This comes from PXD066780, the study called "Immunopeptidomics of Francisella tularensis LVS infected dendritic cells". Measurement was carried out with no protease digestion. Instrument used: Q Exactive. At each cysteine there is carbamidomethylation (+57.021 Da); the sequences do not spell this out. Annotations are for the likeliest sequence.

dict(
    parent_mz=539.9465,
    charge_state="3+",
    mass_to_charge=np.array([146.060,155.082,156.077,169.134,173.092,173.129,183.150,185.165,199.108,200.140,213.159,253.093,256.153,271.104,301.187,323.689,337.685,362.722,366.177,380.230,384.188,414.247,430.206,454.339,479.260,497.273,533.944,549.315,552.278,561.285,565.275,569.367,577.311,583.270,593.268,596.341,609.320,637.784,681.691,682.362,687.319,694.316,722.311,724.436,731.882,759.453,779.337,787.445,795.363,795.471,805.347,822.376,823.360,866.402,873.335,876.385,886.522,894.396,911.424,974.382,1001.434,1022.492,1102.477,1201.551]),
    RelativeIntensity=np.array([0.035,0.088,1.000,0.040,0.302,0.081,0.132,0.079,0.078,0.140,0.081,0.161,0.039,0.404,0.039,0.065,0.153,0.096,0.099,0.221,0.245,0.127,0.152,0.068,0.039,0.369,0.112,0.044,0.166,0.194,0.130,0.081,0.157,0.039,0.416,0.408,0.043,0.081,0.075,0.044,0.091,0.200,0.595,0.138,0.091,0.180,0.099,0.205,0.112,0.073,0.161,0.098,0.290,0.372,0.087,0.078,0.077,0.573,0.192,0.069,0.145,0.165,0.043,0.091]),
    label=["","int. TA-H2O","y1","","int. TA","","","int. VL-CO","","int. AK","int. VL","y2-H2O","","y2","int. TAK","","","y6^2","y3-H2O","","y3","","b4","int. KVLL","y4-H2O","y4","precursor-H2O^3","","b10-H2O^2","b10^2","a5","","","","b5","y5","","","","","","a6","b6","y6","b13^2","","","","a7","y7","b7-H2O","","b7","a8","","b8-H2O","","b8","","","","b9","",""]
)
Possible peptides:
  REGSYETAKVLLDH (almost certain, 99%)
Mods: none
Formula: C70H112N20O24
Calculated monoisotopic mass: 1616.8158 Da
Matched intensity: 72%
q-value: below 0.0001
Organism: Mus musculus
Precursor neutral mass: 1616.818 Da
Order not fixed by the main ion series: R1-S4